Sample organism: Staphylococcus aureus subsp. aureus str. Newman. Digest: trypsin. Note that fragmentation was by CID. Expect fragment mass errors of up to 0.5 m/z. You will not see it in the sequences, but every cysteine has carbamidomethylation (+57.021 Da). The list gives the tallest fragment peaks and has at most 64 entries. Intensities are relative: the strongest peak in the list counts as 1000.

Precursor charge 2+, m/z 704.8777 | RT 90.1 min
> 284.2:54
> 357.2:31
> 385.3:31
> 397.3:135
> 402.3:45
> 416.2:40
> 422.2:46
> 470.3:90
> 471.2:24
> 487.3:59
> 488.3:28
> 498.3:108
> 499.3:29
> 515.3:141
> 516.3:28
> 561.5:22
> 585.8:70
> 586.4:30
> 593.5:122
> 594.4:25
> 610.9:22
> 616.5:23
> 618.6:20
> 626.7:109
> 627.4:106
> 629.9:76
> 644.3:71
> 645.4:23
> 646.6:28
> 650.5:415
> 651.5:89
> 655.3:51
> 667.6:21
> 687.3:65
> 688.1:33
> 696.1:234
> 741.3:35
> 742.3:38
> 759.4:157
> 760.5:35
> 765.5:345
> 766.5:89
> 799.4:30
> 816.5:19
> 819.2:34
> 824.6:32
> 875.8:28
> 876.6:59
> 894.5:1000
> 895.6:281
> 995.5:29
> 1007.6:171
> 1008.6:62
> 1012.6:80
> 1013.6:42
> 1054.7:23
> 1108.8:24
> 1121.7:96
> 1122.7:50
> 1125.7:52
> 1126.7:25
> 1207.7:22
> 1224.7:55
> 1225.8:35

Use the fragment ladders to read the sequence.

Taking the precursor at m/z 704.8777 with its charge of 2+, we get a neutral mass of 1407.741 Da.

y series, C-terminal end first, starting from the mass of water plus a proton (19.018):
y2 284.2: +265.2 = perhaps H + K/Q (order unknown)
y3 397.3: +113.1 = L/I
y5 593.5: +196.2 = perhaps P + V (order unknown)
y6 650.5: +57.0 = G
y7 765.5: +115.0 = D
y8 894.5: +129.0 = E
y9 1007.6: +113.1 = L/I
y10 1121.7: +114.1 = N
From the last y ion up to MH+: 287.0 = perhaps M + R, or T + W (order unknown)

The b series is read from the N-terminus and starts from a proton (1.007):
b 402.3: +401.3 = residues left unassigned
b 515.3: +113.0 = L/I
b 644.3: +129.0 = E
b 759.4: +115.1 = D
b 816.5: +57.1 = G
b 1012.6: +196.1 = perhaps P + V (order unknown)
b 1125.7: +113.1 = L/I
b 1224.7: +99.0 = V
Subtracting water and the last b ion from MH+: 166.0 = residues left unassigned

Putting the steps together: [287.0 Da]NLEDG[196.1 Da]LV[166.0 Da]. This is not a full sequence. Leu and Ile weigh the same, so both are written L.

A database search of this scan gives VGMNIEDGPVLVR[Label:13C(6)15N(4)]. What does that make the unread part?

287.0 Da is VGM, whose residues add up to 287.130.
196.1 Da is PV, whose residues add up to 196.121.
166.0 Da is R[Label:13C(6)15N(4)], whose residues add up to 166.109.
Its calculated mass is 1407.742 Da, and the precursor gives 1407.741.

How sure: 0.99
Explained peaks:
* 284.2 = y2
* 385.3 = b4-NH3
* 397.3 = y3
* 402.3 = b4
* 487.3 = a5
* 498.3 = b5-NH3
* 499.3 = b5-NH3 isotope
* 515.3 = b5
* 516.3 = b5 isotope
* 561.5 = y10++
* 593.5 = y5
* 594.4 = y5 isotope
* 626.7 = y11++
* 627.4 = b6-NH3
* 644.3 = b6
* 645.4 = b6 isotope
* 650.5 = y6
* 651.5 = y6 isotope
* 696.1 = parent-H2O++
* 742.3 = b7-NH3
* 759.4 = b7
* 760.5 = b7 isotope
* 765.5 = y7
* 766.5 = y7 isotope
* 799.4 = b8-NH3
* 816.5 = b8
* 876.6 = y8-H2O
* 894.5 = y8
* 895.6 = y8 isotope
* 995.5 = b10-NH3
* 1007.6 = y9
* 1008.6 = y9 isotope
* 1012.6 = b10
* 1013.6 = b10 isotope
* 1121.7 = y10
* 1122.7 = y10 isotope
* 1125.7 = b11
* 1126.7 = b11 isotope
* 1207.7 = b12-NH3
* 1224.7 = b12
* 1225.8 = b12 isotope